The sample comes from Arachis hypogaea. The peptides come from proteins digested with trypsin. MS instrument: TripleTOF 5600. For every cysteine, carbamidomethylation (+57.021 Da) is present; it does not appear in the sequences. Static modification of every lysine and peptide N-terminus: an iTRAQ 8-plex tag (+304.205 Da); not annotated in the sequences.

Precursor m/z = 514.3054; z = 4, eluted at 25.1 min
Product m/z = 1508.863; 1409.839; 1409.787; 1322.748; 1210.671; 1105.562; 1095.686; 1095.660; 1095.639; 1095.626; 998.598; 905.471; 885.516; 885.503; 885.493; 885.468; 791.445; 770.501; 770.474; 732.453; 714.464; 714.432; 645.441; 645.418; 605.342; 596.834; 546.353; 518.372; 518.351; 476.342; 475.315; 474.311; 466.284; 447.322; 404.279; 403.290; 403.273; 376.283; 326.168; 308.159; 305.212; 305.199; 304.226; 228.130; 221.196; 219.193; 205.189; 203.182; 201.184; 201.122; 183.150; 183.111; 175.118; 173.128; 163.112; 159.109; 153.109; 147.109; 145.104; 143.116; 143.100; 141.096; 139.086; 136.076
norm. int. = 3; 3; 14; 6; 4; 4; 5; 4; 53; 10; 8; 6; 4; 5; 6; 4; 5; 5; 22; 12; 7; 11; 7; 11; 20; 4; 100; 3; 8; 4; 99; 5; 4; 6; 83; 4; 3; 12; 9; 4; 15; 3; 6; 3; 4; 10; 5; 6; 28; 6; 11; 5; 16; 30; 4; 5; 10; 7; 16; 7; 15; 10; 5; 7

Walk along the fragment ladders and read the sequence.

Charge 4+ and m/z 514.3054 put the neutral mass of the precursor at 2053.192 Da.

y ladder (C-terminus first), start = water + proton (19.018):
y1 175.118: +156.100 = R
y3 770.474: +595.356 = a mass that would fit K(+304.21) + Y
y4 885.503: +115.029 = D
y5 998.598: +113.095 = L/I
y6 1095.639: +97.041 = P
y8 1322.748: +227.109 = a mass that would fit L/I + N, or Q + V
y9 1409.787: +87.039 = S
y10 1508.863: +99.076 = V
Whole peptide (MH+) minus the last y ion: 545.34 = a mass that would fit L/I + Q, after taking off the terminal +304.21

Reading the b ions from the N-terminus, with a proton (1.007) as the start:
b1 404.279: +403.272 = V with the terminal +304.21
b2 475.315: +71.036 = A
b3 546.353: +71.038 = A
b4 645.418: +99.065 = V
b5 732.453: +87.035 = S

So far the sequence reads VAAVS{227.109}PLD{595.356}R, with masses in place of the unread parts. Mass does not tell L from I, so L stands for either.

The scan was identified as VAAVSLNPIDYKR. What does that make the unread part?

227.109: LN, 227.127 by calculation
595.356: YK(itraq8), 595.364 by calculation
Peptide mass: 2053.215 Da (calculated).

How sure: 99%
Peak annotations: y1 at 175.118, y3 at 770.474, y4 at 885.503, y5 at 998.598, y6 at 1095.639, y7++ at 605.342, y8 at 1322.748, y9 at 1409.787, y10 at 1508.863, b1 at 404.279, b2 at 475.315, b3 at 546.353, b4 at 645.418, b5 at 732.453, y7-NH3++ at 596.834, b5-H2O at 714.432, a1 at 376.283, a2 at 447.322, a3 at 518.351, SL-CO internal at 173.128, SL-H2O internal at 183.111, SL internal at 201.122, LN internal at 228.130, PID internal at 326.168, imm Y at 136.076, tag ion at 305.212